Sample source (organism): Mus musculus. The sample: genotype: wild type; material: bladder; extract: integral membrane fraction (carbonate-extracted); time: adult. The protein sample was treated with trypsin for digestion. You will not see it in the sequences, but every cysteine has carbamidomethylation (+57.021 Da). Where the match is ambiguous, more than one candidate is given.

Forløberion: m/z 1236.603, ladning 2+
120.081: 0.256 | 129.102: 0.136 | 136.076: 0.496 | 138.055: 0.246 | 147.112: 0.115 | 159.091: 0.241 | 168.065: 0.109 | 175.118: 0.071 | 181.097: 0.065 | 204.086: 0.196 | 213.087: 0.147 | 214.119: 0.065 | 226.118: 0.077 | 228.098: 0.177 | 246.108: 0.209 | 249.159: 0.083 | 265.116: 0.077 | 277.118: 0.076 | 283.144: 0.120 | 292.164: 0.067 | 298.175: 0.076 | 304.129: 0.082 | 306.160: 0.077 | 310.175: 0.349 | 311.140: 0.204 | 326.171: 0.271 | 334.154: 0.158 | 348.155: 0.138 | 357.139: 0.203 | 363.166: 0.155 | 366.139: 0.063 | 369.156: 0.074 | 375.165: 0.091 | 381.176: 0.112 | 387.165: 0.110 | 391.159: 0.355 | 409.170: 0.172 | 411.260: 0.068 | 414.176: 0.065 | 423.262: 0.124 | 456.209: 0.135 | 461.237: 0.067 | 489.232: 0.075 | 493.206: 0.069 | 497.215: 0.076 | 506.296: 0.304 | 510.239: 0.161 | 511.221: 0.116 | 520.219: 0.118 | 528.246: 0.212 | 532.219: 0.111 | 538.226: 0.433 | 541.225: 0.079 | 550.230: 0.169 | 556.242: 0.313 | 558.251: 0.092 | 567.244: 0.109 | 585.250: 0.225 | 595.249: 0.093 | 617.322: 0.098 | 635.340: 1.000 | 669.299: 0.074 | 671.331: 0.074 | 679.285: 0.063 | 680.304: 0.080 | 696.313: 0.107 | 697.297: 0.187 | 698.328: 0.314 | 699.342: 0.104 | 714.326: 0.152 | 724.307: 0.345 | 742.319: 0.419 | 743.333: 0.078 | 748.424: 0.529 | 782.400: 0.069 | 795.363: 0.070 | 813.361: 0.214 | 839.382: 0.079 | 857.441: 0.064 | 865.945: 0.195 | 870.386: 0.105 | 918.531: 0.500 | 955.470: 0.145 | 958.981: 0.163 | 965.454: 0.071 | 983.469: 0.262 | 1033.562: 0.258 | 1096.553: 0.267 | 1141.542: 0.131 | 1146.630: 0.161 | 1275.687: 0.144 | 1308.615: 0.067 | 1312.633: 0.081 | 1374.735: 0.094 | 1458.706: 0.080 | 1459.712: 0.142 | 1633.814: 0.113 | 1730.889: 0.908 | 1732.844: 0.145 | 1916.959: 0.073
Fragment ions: 147.112 y1; 310.175 y2; 423.262 y3; 635.340 y5; 748.424 y6; 918.531 y8; 1033.562 y9; 1146.630 y10; 1275.687 y11; 1374.735 y12; 1633.814 y15; 1730.889 y16; 865.945 y16++; 1916.959 y17; 958.981 y17++; 246.108 b3; 409.170 b4; 556.242 b5; 742.319 b6; 839.382 b7; 129.102 y1-H2O; 292.164 y2-H2O; 617.322 y5-H2O; 857.441 y16-NH3++; 228.098 b3-H2O; 391.159 b4-H2O; 538.226 b5-H2O; 724.307 b6-H2O; 381.176 a4; 528.246 a5; 714.326 a6; 213.087 internal-PD; 265.116 internal-TY; 283.144 internal-YF-CO; 306.160 internal-FW-CO; 311.140 internal-YF; 326.171 internal-LPD; 334.154 internal-FW; 357.139 internal-PGSD; 456.209 internal-PGSDV; 489.232 internal-PDIY; 497.215 internal-YFW; 585.250 internal-PGSDVE; 120.081 imm. F; 136.076 imm. Y; 159.091 imm. W
Candidates, best first:
1. SGTYFWPGSDVEIDGILPDIYK (confident, 99%)
PTMs: none | Monoisotopic mass: 2471.1897 Da | Backbone bonds with an ion: 15 of 21 | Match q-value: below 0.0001 | Source protein: Ectonucleotide pyrophosphatase/phosphodiesterase family member 1 (Enpp1, P06802) | Residues: 299-320 | Protein's organism: Mus musculus | Observed mass: 2471.191 Da